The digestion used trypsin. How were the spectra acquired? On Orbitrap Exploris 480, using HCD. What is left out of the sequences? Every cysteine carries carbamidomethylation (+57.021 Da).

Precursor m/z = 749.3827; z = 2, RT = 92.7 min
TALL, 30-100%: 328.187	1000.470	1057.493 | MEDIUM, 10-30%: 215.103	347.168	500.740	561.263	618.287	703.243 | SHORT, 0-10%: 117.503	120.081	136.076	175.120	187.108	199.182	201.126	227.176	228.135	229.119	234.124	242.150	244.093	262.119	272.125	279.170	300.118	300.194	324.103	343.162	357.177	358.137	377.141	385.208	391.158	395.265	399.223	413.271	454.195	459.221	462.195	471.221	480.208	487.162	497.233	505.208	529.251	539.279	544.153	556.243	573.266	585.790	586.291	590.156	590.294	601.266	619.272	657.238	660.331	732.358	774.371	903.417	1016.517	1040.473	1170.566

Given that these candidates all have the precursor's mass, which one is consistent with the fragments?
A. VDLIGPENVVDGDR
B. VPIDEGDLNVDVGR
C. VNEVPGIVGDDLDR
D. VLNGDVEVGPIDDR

Candidate A: VDLIGPENVVDGDR. Matched b and y ions per candidate: 15 for A, 1 for B, 3 for C and 2 for D.

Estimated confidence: 0.99
Peaks accounted for: 175.12: y1; 347.17: y3; 462.20: y4; 561.26: y5; 660.33: y6; 774.37: y7; 903.42: y8; 1000.47: y9; 500.74: y9++; 1057.49: y10; 529.25: y10++; 1170.57: y11; 585.79: y11++; 215.10: b2; 328.19: b3; 1040.47: y10-NH3; 187.11: a2; 300.19: a3; 199.18: LI-CO internal; 201.13: DL-CO internal; 227.18: LI internal; 229.12: DL internal; 244.09: EN internal; 272.13: VDG internal; 343.16: ENV internal; 399.22: DLIG internal; 539.28: PENVV internal; 586.29: y11++ isotope